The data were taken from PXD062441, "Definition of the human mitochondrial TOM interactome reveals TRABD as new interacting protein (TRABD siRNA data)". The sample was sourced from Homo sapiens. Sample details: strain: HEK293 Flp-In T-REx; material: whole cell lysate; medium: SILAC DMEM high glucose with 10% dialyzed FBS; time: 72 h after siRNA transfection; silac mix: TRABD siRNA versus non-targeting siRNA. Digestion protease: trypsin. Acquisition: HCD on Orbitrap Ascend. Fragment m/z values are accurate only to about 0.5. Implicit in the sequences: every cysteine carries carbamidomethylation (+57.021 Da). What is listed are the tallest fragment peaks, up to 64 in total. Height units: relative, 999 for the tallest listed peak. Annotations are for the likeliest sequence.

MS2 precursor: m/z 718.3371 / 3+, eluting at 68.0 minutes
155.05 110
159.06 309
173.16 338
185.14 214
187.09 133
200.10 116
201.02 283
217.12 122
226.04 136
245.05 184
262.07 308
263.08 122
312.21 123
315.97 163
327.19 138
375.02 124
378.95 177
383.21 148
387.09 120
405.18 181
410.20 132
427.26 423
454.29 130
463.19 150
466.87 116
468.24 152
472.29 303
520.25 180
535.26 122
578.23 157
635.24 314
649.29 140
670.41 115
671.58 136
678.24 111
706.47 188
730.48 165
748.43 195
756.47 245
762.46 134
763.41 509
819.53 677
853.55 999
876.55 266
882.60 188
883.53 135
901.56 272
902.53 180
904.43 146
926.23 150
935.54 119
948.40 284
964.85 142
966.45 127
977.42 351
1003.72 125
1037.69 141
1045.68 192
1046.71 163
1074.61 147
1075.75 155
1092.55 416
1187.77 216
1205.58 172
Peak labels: 405.18 [y3], 520.25 [y4], 649.29 [y5], 763.41 [y6], 876.55 [y7], 977.42 [y8], 1092.55 [y9], 1205.58 [y10], 173.16 [b2], 635.24 [b6], 748.43 [b7], 819.53 [b8], 948.40 [b9], 730.48 [b7-H2O], 155.05 [y1 or b2-H2O]
Putative IDs:
* TAFDEAIAELDTLNEDSYK(+8) 99%
Formula: C87[13C]6H141N19[15N]2O37 | Monoisotopic mass: 2151.9939 Da | Mass error: -2.1 ppm | Matched intensity: 32% | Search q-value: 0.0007 | Protein match: 14-3-3 protein theta (YWHAQ, P27348) | Position in protein: 194-212 | Organism: Homo sapiens | Measured neutral mass: 2151.989 Da